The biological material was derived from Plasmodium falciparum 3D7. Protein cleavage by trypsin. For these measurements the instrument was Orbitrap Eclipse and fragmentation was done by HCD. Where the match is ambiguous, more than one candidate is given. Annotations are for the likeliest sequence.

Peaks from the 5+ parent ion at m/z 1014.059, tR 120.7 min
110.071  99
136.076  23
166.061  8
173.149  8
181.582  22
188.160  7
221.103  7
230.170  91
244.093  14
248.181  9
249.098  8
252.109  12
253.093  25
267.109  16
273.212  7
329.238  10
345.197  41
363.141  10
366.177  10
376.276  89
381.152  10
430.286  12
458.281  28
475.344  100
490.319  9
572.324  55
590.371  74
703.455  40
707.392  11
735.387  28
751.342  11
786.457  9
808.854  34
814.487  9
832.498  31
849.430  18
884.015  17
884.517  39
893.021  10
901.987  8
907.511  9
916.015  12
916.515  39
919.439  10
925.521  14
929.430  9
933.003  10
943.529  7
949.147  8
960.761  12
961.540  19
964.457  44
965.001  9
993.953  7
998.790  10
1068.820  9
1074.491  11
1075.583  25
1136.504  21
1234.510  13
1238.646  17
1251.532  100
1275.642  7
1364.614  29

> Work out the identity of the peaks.
  376.28 y(1)+
  475.34 y(2)+
  590.37 y(3)+
  703.46 y(4)+
  832.50 y(5)+
  961.54 y(6)+
  1075.58 y(7)+
  1238.65 y(8)+
  345.20 b(1)+
  458.28 b(2)+
  572.32 b(3)+
  735.39 b(4)+
  849.43 b(5)+
  964.46 b(6)+
  1136.50 b(8)+
  1251.53 b(9)+
  1364.61 b(10)+
  751.34 b(11)++
  808.85 b(12)++
  814.49 y(5)-H2O+
  943.53 y(6)-H2O+
  1234.51 b(9)-NH3+
  430.29 a(2)+
  707.39 a(4)+
  244.09 int. NE
  249.10 int. EH-H2O
  252.11 int. HN
  253.09 int. HD
  267.11 int. EH
  363.14 int. EHN-H2O
  366.18 int. DIH
  381.15 int. EHN
  110.07 Imm-H
  136.08 Imm-Y
  230.17 intact tag

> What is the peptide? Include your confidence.
(+229.16)-DINYNDGDDIHDMEEGK(+229.16)DFES(+79.97)IIDEHNEYNEEIDVK(+229.16)
Confidence in the match: almost certain, 99%

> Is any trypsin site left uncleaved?
1 left uncut: after K17.

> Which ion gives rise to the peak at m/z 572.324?
The signal at m/z 572.324 corresponds to b(3)+, namely the first 3 residues (DIN), charge 1+.

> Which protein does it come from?
Uncharacterized protein (PF3D7_1329500, A0A5K1K8J1), residues 1021 to 1056.

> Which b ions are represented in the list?
b1, b2, b3, b4, b5, b6, b8, b9, b10, b11 and b12.